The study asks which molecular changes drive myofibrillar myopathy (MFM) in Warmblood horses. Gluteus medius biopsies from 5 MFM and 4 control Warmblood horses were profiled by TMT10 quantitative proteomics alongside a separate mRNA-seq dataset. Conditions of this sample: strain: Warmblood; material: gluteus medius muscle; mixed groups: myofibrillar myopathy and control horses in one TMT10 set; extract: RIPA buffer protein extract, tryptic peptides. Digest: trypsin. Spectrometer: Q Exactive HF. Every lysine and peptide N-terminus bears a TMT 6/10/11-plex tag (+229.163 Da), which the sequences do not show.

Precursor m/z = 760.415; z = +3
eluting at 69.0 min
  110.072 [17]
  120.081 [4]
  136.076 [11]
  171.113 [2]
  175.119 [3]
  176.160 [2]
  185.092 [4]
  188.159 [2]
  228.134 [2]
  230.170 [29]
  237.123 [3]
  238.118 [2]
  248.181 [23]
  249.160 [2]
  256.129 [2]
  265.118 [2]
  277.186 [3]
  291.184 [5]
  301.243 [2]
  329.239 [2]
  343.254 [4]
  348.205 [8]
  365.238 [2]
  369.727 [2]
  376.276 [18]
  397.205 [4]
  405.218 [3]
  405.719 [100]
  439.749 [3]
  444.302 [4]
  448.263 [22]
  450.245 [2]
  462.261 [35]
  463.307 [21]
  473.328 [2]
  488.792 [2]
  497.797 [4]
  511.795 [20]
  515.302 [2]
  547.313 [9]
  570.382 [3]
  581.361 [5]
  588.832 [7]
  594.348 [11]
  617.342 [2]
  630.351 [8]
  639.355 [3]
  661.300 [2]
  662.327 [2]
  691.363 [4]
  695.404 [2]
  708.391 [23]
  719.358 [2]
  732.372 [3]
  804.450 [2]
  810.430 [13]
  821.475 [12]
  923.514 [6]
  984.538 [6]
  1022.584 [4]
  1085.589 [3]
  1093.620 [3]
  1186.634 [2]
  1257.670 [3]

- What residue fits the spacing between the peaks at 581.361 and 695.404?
  Peak-to-peak difference 114.043; matches asparagine (N), residue mass 114.043.

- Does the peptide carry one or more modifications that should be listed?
  No modification to report.

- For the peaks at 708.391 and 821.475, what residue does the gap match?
  They sit 113.084 apart, and that matches leucine or isoleucine (L/I) (residue mass 113.084).

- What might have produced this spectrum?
  LTHNDIVATTYLNMSK
ID confidence: almost certain

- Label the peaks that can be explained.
  405.719 -> b5 2+, 462.261 -> b6 2+, 230.170 -> whole tag, 708.391 -> y4, 463.307 -> y2, 511.795 -> b7 2+, 376.276 -> y1, 110.072 -> imm H, 810.430 -> b5, 821.475 -> y5, 594.348 -> y3, 136.076 -> imm Y, 547.313 -> b8 2+, 348.205 -> b4 2+, 588.832 -> b9-H2O 2+, 923.514 -> b6, 984.538 -> y6, 291.184 -> b3 2+, 581.361 -> b3, 1022.584 -> b7, 444.302 -> b2, 343.254 -> b1, 397.205 -> b5-NH3 2+, 691.363 -> y4-NH3, 639.355 -> b10-H2O 2+, 1085.589 -> y7, 1093.620 -> b8, 237.123 -> internal TY-CO, 1257.670 -> y9, 1186.634 -> y8, 228.134 -> internal LN, 171.113 -> internal VA, 265.118 -> internal TY, 695.404 -> b4, 804.450 -> y5-NH3